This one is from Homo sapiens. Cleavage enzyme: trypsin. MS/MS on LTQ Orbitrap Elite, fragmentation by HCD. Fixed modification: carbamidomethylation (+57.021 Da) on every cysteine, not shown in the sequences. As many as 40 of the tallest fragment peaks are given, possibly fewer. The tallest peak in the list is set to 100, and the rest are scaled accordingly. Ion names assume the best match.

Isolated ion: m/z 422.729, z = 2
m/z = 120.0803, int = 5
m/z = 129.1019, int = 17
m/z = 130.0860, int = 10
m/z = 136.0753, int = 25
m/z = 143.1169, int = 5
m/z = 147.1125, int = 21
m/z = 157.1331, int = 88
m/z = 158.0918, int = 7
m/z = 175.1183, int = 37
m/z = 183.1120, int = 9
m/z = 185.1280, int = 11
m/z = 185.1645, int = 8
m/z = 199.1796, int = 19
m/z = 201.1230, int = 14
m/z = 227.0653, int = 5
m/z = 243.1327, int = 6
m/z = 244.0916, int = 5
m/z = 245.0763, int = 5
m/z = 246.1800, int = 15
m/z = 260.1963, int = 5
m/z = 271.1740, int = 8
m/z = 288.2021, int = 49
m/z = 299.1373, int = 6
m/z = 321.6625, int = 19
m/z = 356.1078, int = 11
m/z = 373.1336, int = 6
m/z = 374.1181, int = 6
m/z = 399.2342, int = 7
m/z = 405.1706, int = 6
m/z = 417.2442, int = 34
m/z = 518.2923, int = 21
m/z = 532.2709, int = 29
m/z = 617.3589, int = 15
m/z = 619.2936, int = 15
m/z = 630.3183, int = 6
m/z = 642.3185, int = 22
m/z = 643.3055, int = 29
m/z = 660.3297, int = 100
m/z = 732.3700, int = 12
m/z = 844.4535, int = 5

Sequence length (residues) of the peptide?
7 residues in total.

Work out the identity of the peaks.
m/z 175.1183: y1 +R
m/z 288.2021: y2 +I
m/z 417.2442: y3 +E
m/z 532.2709: y4 +D
m/z 660.3297: y5 +Q
m/z 185.1280: b2 +AI
m/z 158.0918: y1-NH3
m/z 271.1740: y2-NH3
m/z 399.2342: y3-H2O
m/z 642.3185: y5-H2O
m/z 643.3055: y5-NH3
m/z 321.6625: y5-H2O^2+
m/z 157.1331: a2
m/z 844.4535: prec
m/z 227.0653: int. DE-H2O
m/z 243.1327: int. EI
m/z 244.0916: int. QD
m/z 245.0763: int. DE
m/z 373.1336: int. QDE

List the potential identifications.
AIQDEIR (probable); alternatively ALQDELR (outside chance)
Leucine and isoleucine cannot be told apart here.

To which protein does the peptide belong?
Mitotic spindle assembly checkpoint protein MAD2A (MAD2L1, Q13257), residues 123 to 129; the same sequence is also encoded elsewhere (other genes: 2).

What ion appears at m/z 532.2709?
m/z: 532.2709 | Ion: y4 | Description: the last 4 residues (DEIR), charge 1+

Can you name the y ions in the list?
y1, y2, y3, y4 and y5.

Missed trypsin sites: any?
No missed sites.